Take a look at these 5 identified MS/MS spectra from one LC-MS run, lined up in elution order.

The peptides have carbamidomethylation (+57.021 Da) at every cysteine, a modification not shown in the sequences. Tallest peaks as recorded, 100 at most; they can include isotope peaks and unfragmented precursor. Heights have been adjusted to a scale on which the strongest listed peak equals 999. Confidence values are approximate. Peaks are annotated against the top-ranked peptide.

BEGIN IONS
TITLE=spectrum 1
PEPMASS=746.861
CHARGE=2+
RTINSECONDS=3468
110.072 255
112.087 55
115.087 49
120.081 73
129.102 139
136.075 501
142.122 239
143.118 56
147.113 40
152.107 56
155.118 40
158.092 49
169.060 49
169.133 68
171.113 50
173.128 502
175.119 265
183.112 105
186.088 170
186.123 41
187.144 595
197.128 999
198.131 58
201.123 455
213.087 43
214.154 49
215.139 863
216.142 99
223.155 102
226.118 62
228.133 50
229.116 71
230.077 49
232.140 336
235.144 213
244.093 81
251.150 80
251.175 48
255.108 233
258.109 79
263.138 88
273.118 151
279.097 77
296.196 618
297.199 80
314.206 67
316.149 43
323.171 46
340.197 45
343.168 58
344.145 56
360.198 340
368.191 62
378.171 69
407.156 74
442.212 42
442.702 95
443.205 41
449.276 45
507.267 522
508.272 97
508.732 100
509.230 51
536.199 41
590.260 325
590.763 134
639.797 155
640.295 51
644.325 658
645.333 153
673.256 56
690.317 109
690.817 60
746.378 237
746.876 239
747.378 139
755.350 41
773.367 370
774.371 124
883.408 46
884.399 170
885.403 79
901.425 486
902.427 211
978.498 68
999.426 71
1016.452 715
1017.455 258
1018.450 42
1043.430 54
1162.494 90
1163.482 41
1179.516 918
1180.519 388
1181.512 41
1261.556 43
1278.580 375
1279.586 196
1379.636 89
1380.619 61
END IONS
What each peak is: 110.072 -> Imm-H | 112.087 -> Imm-R-NH3 | 120.081 -> Imm-F | 136.075 -> Imm-Y | 158.092 -> y1-NH3 | 173.128 -> int. TV-CO | 175.119 -> y1 | 183.112 -> int. TV-H2O | 186.088 -> int. QG | 187.144 -> a2 | 197.128 -> b2-H2O | 198.131 -> b2-H2O isotope | 201.123 -> int. TV | 215.139 -> b2 | 216.142 -> b2 isotope | 232.140 -> y2 | 235.144 -> int. VY-CO | 244.093 -> int. DQ | 258.109 -> int. QE | 263.138 -> int. VY | 279.097 -> int. YD | 296.196 -> b3-H2O | 297.199 -> b3-H2O isotope | 314.206 -> b3 | 343.168 -> y3-NH3 | 360.198 -> y3 | 407.156 -> int. YDQ | 442.212 -> y7-H2O++ | 442.702 -> y7-NH3++ | 443.205 -> y7-NH3++ isotope | 507.267 -> y4 | 508.272 -> y4 isotope | 508.732 -> y8++ | 509.230 -> y8++ isotope | 536.199 -> int. YDQE | 590.260 -> y9++ | 590.763 -> y9++ isotope | 639.797 -> y10++ | 640.295 -> y10++ isotope | 644.325 -> y5 | 645.333 -> y5 isotope | 690.317 -> y11++ | 690.817 -> y11++ isotope | 755.350 -> y6-H2O | 773.367 -> y6 | 774.371 -> y6 isotope | 883.408 -> y7-H2O | 884.399 -> y7-NH3 | 885.403 -> y7-NH3 isotope | 901.425 -> y7 | 902.427 -> y7 isotope | 999.426 -> y8-NH3 | 1016.452 -> y8 | 1017.455 -> y8 isotope | 1018.450 -> y8 2nd isotope | 1162.494 -> y9-NH3 | 1179.516 -> y9 | 1180.519 -> y9 isotope | 1181.512 -> y9 2nd isotope | 1261.556 -> y10-NH3 | 1278.580 -> y10 | 1279.586 -> y10 isotope | 1379.636 -> y11
Match: ITVYDQEHFQGR
Confidence: 99%
Modifications: none; Formula: C66H97N19O21; Residues the ladder does not order: none

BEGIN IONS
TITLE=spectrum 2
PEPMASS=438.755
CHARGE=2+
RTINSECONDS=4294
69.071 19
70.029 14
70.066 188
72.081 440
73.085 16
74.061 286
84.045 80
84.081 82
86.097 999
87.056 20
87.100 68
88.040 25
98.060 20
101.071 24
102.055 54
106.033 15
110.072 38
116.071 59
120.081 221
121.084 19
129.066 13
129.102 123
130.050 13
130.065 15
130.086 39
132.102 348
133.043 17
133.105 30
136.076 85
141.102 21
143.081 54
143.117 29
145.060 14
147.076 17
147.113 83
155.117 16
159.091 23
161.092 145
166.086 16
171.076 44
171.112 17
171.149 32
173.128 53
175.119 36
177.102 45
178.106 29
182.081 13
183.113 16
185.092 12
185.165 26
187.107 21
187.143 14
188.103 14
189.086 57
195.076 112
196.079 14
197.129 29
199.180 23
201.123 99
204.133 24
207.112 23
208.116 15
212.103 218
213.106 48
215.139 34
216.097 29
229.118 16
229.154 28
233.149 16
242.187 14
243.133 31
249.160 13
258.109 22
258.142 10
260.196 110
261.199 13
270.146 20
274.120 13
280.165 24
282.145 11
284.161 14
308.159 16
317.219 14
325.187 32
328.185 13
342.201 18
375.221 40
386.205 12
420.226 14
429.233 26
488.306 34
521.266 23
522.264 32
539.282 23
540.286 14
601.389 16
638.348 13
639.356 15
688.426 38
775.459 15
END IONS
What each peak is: 74.061 -> a1 | 84.081 -> Imm-K-NH3 | 86.097 -> Imm-L/I | 87.100 -> Imm-L/I isotope | 88.040 -> Imm-D | 129.102 -> y1-H2O | 130.086 -> y1-NH3 | 147.113 -> y1 | 161.092 -> a2 | 171.076 -> b2-H2O | 189.086 -> b2 | 242.187 -> y2-H2O | 258.109 -> b3-H2O | 260.196 -> y2 | 261.199 -> y2 isotope | 342.201 -> int. LLD | 375.221 -> y3 | 429.233 -> int. SLLD | 488.306 -> y4 | 601.389 -> y5 | 688.426 -> y6 | 775.459 -> y7
Match: TSSLLDLK
Confidence: 99%
Modifications: none; Formula: C38H69N9O14; Residues the ladder does not order: none

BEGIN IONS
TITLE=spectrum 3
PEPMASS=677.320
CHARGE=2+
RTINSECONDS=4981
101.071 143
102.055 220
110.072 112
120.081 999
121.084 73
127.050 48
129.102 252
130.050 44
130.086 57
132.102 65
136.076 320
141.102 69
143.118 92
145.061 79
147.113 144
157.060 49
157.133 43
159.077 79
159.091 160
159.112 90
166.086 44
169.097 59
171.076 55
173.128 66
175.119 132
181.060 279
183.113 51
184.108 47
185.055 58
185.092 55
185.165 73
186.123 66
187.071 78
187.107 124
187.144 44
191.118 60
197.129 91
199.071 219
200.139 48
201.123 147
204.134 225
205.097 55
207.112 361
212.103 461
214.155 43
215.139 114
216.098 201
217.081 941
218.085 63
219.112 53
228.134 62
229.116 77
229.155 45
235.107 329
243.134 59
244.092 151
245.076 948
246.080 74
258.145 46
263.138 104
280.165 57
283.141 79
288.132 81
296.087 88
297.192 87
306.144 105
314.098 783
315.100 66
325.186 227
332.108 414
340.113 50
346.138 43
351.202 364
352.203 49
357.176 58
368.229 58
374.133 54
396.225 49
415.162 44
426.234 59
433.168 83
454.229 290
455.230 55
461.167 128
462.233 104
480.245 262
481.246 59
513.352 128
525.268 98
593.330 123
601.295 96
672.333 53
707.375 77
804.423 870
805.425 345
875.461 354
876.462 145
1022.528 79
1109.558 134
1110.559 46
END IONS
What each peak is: 102.055 -> Imm-E | 120.081 -> Imm-F | 121.084 -> Imm-F isotope | 129.102 -> y1-H2O | 130.086 -> y1-NH3 | 141.102 -> int. AP-CO | 147.113 -> y1 | 169.097 -> int. AP | 184.108 -> int. PN-CO | 186.123 -> y2-H2O | 187.107 -> y2-NH3 | 191.118 -> int. FA-CO | 200.139 -> int. NI-CO | 204.134 -> y2 | 205.097 -> int. FG | 207.112 -> int. SF-CO | 212.103 -> int. PN | 215.139 -> int. IE-CO | 217.081 -> a2 | 218.085 -> a2 isotope | 219.112 -> int. FA | 228.134 -> int. NI | 235.107 -> int. SF | 243.134 -> int. IE | 245.076 -> b2 | 246.080 -> b2 isotope | 283.141 -> int. APN | 288.132 -> int. SFA-H2O | 306.144 -> int. SFA | 314.098 -> b3-H2O | 315.100 -> b3-H2O isotope | 325.186 -> int. PNI | 332.108 -> b3 | 351.202 -> y3 | 352.203 -> y3 isotope | 357.176 -> int. NIE | 396.225 -> int. APNI | 454.229 -> int. PNIE | 455.230 -> int. PNIE isotope | 461.167 -> b4-H2O | 462.233 -> y4-H2O | 480.245 -> y4 | 481.246 -> y4 isotope | 593.330 -> y5 | 601.295 -> int. PNIEF | 707.375 -> y6 | 804.423 -> y7 | 805.425 -> y7 isotope | 875.461 -> y8 | 876.462 -> y8 isotope | 1022.528 -> y9 | 1109.558 -> y10 | 1110.559 -> y10 isotope
Match: DESFAPNIEFGK
Confidence: 99%
Modifications: none; Formula: C61H88N14O21; Residues the ladder does not order: D1-E2

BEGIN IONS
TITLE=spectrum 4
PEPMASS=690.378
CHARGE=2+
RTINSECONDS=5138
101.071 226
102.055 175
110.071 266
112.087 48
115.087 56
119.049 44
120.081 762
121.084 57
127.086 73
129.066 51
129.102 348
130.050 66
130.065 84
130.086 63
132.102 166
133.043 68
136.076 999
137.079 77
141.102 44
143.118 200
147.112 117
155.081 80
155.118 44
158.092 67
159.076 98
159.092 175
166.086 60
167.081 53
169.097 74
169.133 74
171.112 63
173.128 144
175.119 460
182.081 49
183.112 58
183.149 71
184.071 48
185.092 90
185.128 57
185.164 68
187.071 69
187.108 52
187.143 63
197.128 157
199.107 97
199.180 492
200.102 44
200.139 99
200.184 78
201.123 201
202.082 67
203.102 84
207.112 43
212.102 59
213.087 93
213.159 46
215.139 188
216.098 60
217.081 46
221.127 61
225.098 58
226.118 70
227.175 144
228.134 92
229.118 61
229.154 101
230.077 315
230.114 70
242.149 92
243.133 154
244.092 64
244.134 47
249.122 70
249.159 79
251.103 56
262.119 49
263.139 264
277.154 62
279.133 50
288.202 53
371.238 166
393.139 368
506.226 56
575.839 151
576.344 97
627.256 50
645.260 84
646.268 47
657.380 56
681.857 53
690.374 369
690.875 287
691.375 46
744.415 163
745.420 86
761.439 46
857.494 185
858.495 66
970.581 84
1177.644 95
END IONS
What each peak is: 112.087 -> Imm-R-NH3 | 120.081 -> Imm-F | 121.084 -> Imm-F isotope | 136.076 -> Imm-Y | 137.079 -> Imm-Y isotope | 158.092 -> y1-NH3 | 175.119 -> y1 | 202.082 -> a2 | 230.077 -> b2 | 371.238 -> y3 | 393.139 -> b3 | 506.226 -> b4 | 575.839 -> y9++ | 576.344 -> y9++ isotope | 657.380 -> y5-NH3 | 681.857 -> precursor-NH3++ | 690.374 -> precursor++ | 690.875 -> precursor++ isotope | 691.375 -> precursor++ 2nd isotope | 744.415 -> y6-NH3 | 745.420 -> y6-NH3 isotope | 761.439 -> y6 | 857.494 -> y7-NH3 | 858.495 -> y7-NH3 isotope | 970.581 -> y8-NH3
Match: NDYLLSFRPVR
Confidence: 99%
Modifications: none; Formula: C63H98N18O17; Residues the ladder does not order: N1-D2, S6-R8, P9-V10

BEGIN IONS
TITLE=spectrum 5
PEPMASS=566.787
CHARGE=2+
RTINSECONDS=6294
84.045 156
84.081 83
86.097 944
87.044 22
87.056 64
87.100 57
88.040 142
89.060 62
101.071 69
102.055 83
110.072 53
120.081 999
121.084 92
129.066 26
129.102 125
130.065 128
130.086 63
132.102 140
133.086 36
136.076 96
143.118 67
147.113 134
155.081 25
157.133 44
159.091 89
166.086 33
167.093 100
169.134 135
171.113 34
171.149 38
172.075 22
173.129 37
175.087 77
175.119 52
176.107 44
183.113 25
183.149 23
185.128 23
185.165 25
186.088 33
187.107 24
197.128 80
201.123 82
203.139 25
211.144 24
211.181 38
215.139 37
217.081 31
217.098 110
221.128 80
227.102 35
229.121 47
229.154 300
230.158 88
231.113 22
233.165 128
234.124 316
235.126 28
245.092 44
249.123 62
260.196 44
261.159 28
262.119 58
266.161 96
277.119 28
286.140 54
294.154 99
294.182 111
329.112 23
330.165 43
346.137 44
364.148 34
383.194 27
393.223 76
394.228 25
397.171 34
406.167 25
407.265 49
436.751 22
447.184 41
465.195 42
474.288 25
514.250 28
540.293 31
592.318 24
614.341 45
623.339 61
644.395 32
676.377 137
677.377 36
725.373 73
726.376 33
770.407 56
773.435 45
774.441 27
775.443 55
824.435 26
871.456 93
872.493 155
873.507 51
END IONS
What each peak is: 84.045 -> Imm-E-H2O | 84.081 -> Imm-K-NH3 | 86.097 -> Imm-L/I | 87.056 -> a1 | 87.100 -> Imm-L/I isotope | 102.055 -> Imm-E | 120.081 -> Imm-F | 121.084 -> Imm-F isotope | 129.102 -> y1-H2O | 130.086 -> y1-NH3 | 147.113 -> y1 | 234.124 -> a2 | 235.126 -> a2 isotope | 245.092 -> b2-NH3 | 262.119 -> b2 | 294.182 -> y2 | 330.165 -> int. SEI | 346.137 -> b3-NH3 | 364.148 -> int. FSE | 407.265 -> y3 | 465.195 -> int. TFSE | 623.339 -> y5 | 770.407 -> y6 | 871.456 -> y7
Match: NFTFSEIFK
Confidence: 99%
Modifications: none; Formula: C55H77N11O15; Residues the ladder does not order: N1-F2, S5-E6

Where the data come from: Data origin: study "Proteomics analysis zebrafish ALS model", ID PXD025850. Sample organism: Danio rerio. Proteomics of 6 day old zebrafish larvae comparing a stable C9orf72 knockdown line (C9-miR, synthetic miRNA) with wild-type siblings. The study asks how reduced C9orf72 function alters the larval proteome in an ALS/FTD model. Recorded for this sample: material: whole larvae; time: 6 days post fertilization. Enzyme used for proteolysis: trypsin. Instrument used: Q Exactive.